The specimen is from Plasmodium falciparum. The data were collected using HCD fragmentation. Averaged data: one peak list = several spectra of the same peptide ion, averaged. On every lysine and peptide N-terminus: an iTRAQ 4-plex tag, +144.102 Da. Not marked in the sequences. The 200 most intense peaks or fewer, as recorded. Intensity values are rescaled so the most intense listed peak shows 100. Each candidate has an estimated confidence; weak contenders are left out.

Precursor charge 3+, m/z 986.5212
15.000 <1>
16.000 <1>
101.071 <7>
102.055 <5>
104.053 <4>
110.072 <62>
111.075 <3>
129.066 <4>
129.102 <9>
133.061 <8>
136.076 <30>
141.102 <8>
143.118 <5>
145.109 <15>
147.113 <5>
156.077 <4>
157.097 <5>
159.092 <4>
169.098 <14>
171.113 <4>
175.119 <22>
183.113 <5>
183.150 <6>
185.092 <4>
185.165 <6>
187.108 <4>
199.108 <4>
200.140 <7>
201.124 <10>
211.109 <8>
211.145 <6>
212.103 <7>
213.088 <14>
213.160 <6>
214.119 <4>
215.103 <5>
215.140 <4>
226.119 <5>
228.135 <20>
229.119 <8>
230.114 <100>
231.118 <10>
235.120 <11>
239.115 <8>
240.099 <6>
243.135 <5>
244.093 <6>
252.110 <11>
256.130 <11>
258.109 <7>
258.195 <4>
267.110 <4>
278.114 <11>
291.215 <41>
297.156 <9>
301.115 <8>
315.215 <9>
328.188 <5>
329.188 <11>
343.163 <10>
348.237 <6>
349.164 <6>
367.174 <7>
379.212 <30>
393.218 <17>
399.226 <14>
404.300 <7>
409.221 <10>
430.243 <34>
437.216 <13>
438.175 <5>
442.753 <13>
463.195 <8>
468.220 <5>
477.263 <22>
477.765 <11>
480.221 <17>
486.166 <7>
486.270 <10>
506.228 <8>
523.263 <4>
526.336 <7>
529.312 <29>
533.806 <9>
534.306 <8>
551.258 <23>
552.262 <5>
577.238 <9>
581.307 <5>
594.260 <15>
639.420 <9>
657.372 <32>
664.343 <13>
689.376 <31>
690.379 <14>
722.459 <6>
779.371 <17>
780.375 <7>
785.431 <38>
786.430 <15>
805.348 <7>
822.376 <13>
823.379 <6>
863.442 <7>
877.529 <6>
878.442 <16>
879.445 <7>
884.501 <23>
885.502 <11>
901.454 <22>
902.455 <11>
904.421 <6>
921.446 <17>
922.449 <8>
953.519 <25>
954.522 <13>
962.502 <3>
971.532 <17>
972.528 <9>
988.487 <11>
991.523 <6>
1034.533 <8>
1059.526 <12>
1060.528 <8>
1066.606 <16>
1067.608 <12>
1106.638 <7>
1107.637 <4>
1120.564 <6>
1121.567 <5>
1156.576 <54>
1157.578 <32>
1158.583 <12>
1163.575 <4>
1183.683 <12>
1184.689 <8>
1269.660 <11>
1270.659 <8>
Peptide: GIDVQQVSLVINYDLPASPDTYIHR
ID confidence: 0.99
Modifications: only the fixed ones | Chemical formula: C130[13C]3H209N34[15N]O41 | Bonds covered: 15 of 24
Identified fragments:
175.119,y1
689.376,y5
901.454,y7
988.487,y8
1059.526,y9
1156.576,y10
1269.660,y11
315.215,b2
430.243,b3
529.312,b4
657.372,b5
785.431,b6
884.501,b7
971.532,b8
1183.683,b10
953.519,b8-H2O
1066.606,b9-H2O
256.130,int(PAS)
328.188,int(IDV)
343.163,int(DVQ)
506.228,int(INYD)
101.071,Imm-Q
110.072,Imm-H
136.076,Imm-Y
145.109,intact tag
111.075,Imm-H 13C
690.379,y5 13C
786.430,b6 13C
885.502,b7 13C
902.455,y7 13C
954.522,b8-H2O 13C
972.528,b8 13C
1060.528,y9 13C
1067.608,b9-H2O 13C
1157.578,y10 13C
1158.583,y10 13C2
1184.689,b10 13C
1270.659,y11 13C